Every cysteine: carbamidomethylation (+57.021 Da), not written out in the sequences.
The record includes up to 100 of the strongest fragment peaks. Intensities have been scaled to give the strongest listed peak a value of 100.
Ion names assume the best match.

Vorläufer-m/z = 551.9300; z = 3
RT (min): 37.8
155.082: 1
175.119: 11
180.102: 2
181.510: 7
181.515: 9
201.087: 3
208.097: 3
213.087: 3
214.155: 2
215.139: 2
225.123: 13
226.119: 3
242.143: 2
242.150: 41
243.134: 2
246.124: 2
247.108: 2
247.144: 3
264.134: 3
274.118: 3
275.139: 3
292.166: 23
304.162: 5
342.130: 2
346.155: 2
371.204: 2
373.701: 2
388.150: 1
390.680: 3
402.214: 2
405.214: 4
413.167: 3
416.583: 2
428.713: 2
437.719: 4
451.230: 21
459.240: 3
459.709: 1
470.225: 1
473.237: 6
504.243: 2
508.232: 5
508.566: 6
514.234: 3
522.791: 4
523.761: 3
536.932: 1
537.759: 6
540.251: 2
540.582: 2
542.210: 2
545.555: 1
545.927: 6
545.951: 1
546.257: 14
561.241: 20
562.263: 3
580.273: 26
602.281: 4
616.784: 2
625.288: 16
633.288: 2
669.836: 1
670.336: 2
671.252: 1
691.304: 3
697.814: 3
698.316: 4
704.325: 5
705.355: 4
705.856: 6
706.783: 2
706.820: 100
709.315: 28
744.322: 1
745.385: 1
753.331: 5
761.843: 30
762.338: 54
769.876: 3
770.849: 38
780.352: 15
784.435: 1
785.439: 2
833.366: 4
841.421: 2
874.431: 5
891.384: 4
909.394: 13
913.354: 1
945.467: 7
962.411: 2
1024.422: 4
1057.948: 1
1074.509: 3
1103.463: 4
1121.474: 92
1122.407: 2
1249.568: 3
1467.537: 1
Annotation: y1+ +R 175.119, y2+ +E 304.162, y3+ +F 451.230, y3++ 226.119, y4+ +E 580.273, y5+ +E 709.315, y6+ +A 780.352, y6++ 390.680, y7+ +E 909.394, y8+ +D 1024.422, y9+ +P 1121.474, y9++ 561.241, y10+ +K 1249.568, y10++ 625.288, y11++ +Y 706.820, y12++ +Q 770.849, y12+++ 514.234, b2+ +IQ 242.150, b3+ +Y 405.214, b6+ +KPD 745.385, b7+ +E 874.431, b7++ 437.719, b8+ +A 945.467, b8++ 473.237, b9+ +E 1074.509, b9++ 537.759, b10++ +E 602.281, y4-H2O+ 562.263, y5-H2O+ 691.304, y5-H2O++ 346.155, y6-H2O+ 762.338, y7-H2O+ 891.384, y9-H2O+ 1103.463, y11-H2O++ 697.814, y12-H2O++ 761.843, b2-NH3+ 225.123, b7-H2O++ 428.713, a2+ 214.155, p-H2O+++ 545.927, p-NH3+++ 546.257, int EA 201.087, int PD 213.087, int YK 292.166, int PDE 342.130, int PDEA 413.167, int KPDE 470.225, int YKPD 504.243, int PDEAE 542.210, int PDEAEE 671.252, y11-H2O++ M+1 698.316
Candidate: IQYKPDEAEEFER (very strong)
Modifications: none
Chemical formula: C73H108N18O26
Calculated mass: 1652.7682 Da
Precursor error: -0.0 ppm
Intensity explained: 83%
Cleavages seen: 12 of 12
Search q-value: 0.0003
Order not fixed by the main ion series: none

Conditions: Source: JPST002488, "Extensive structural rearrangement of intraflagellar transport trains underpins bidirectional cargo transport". Material from Chlamydomonas reinhardtii was analysed. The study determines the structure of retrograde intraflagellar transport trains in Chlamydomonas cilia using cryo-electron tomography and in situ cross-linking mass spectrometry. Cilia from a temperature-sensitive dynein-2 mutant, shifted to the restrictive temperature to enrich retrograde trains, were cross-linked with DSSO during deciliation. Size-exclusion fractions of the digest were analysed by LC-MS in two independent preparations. Experimental condition: strain: CC-4422 (dhc1b-3, mt+); genotype: dhc1b-3 temperature-sensitive dynein-2 heavy chain mutant; material: cilia; treatment: 34 °C for 10 hours, in situ DSSO cross-linking; medium: Tris-acetate-phosphate (TAP); extract: DSSO cross-linked peptides, size exclusion chromatography fraction; fraction: SEC B12. The protease here was trypsin. Measured on Orbitrap Eclipse.